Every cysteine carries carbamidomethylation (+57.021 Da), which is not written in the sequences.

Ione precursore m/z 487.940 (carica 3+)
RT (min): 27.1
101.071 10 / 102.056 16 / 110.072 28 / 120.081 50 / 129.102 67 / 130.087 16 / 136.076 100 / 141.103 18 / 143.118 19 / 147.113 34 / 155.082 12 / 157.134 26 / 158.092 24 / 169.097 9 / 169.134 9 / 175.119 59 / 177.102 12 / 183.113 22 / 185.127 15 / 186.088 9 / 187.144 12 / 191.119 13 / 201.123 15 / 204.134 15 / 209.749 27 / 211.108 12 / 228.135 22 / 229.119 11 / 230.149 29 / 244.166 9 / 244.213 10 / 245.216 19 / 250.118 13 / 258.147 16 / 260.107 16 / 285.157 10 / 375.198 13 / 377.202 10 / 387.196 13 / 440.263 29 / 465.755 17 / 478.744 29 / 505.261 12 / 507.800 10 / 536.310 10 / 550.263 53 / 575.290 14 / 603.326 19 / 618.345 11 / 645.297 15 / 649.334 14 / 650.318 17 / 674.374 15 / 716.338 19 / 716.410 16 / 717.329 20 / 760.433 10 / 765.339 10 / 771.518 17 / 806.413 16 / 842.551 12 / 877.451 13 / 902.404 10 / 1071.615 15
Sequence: LNYGGDAGVQVLKK, probability 0.90
Chemical formula: C65H108N18O20 | Monoisotopic mass: 1460.7987 Da | Share of listed intensity explained: 26% | Species: Toxoplasma gondii | Order not fixed by the main ion series: L1-N2, G5-D6, G8-K13
Assignments:
| m/z | ion |
|---|---|
| 136.08 | imm. Y |
| 129.10 | y1-H2O |
| 147.11 | y1 |
| 228.14 | b2 |
| 771.52 | y7 |
| 130.09 | y1-NH3 |
| 1071.62 | y11 |
| 211.11 | b2-NH3 |
| 842.55 | y8 |
| 536.31 | y11^2+ |
| 507.80 | y10^2+ |
| 101.07 | imm. Q |

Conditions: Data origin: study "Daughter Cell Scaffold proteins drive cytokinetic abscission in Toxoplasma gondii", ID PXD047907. Organism of origin: Toxoplasma gondii GT1. The sample: material: tachyzoites. Protease: trypsin. Instrument = Q Exactive.